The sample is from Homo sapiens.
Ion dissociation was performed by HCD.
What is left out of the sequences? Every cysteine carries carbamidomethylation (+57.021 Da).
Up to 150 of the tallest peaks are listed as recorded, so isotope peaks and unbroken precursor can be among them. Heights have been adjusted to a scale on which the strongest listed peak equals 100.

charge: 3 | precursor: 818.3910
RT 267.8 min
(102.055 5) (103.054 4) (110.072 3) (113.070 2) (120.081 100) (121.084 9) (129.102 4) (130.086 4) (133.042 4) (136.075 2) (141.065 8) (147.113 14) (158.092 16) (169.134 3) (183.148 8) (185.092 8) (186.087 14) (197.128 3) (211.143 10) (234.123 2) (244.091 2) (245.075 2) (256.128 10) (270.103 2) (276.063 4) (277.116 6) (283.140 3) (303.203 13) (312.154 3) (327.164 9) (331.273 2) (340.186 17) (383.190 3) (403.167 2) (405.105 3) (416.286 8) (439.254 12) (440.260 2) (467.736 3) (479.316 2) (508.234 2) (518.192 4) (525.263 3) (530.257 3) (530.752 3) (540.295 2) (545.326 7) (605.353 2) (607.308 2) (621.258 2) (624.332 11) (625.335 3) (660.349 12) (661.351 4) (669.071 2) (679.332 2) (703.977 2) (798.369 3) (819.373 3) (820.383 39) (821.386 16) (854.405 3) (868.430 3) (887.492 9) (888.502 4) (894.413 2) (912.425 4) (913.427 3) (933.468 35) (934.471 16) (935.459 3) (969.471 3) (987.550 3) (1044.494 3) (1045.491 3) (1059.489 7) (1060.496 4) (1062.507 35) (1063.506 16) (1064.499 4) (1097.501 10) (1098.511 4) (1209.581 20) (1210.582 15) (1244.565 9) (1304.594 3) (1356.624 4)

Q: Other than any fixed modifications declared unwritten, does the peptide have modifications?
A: No reportable modification.

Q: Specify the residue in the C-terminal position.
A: K, lysine.

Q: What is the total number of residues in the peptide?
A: It has 21 residues.

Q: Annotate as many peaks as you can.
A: y1 at 147.113, y3 at 303.203, y4 at 416.286, y5 at 545.326, y6 at 660.349, y7 at 820.383, y8 at 933.468, y9 at 1062.507, y10 at 1209.581, y11 at 1356.624, b2 at 186.087, b3 at 283.140, b5 at 525.263, b6 at 624.332, b8 at 854.405, b10 at 1097.501, b11 at 1244.565, y1-H2O at 129.102, y1-NH3 at 130.086, y9-H2O at 1044.494, y9-NH3 at 1045.491, b5-NH3 at 508.234, b6-NH3 at 607.308, a2 at 158.092, PL-CO internal at 183.148, PL internal at 211.143, EN internal at 244.091, DE internal at 245.075, CD internal at 276.063, FE internal at 277.116, PLE internal at 340.186, CDE internal at 405.105, PLEV internal at 439.254, EICD internal at 518.192, Imm-E at 102.055, Imm-F at 120.081, Imm-C(cam) at 133.042, Imm-F iso1 at 121.084, PLEV internal iso1 at 440.260, b6 iso1 at 625.335, y6 iso1 at 661.351, y7 iso1 at 821.386, y8 iso1 at 934.471, y9 iso1 at 1063.506, b10 iso1 at 1098.511, y10 iso1 at 1210.582

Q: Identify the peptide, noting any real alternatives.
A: NAPLEVTEENFFEICDELGVK
Certainty: almost certain, 99%

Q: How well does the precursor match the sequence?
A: The calculated m/z equals 818.3895; accordingly, the error equals +1.8 ppm.

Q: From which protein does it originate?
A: Heterogeneous nuclear ribonucleoprotein L (HNRNPL, P14866), residues 507 to 527.

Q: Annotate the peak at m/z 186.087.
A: Identity of m/z 186.087: b2 - the first 2 residues (NA), charge 1+.